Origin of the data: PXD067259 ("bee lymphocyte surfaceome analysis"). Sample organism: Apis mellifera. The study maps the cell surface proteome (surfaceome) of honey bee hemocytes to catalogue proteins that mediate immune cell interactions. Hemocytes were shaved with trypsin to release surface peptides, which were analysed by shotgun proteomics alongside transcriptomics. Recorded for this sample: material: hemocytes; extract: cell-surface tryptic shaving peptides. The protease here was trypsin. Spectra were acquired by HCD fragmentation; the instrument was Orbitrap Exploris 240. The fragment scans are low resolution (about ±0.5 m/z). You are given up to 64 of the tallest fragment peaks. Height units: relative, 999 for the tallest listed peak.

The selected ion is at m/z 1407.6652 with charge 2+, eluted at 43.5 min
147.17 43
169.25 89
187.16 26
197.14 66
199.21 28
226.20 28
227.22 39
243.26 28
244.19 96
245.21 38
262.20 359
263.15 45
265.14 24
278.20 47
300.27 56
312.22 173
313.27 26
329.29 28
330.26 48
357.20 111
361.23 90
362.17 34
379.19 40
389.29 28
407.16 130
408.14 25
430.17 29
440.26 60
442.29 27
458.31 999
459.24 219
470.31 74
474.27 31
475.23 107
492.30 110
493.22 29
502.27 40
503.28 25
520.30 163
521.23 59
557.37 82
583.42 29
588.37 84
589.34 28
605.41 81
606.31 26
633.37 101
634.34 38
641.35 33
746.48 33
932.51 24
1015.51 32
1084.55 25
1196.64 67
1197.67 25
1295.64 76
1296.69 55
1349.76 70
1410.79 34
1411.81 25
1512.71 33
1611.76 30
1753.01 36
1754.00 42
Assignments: y1 +K 147.17, y2 +D 262.20, y3 +V 361.23, y4 +P 458.31, y5 +V 557.37, y15 1753.01, b3 +YGG 278.20, b4 +E 407.16, b5 +L 520.30, b6 +I 633.37, b7 +L 746.48, b14 1410.79, y2-H2O 244.19, y4-H2O 440.26, b4-H2O 389.29, b5-H2O 502.27, a4 379.19, a5 492.30, a6 605.41, b4 isotope 408.14, y4 isotope 459.24, b5 isotope 521.23, b6 isotope 634.34, b14 isotope 1411.81, y15 isotope 1754.00
Best match: YGGELILGGSDPNHYEGSFTYVPVDK
Posterior probability: 0.90
Modifications: none; Monoisotopic mass: 2813.3184 Da; Precursor error: -0.9 ppm; Backbone bonds with an ion: 12 of 25; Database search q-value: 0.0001; Organism: Apis mellifera; Order taken from the database: Y1-G3, G8-D11, P12-H14, Y15-Y21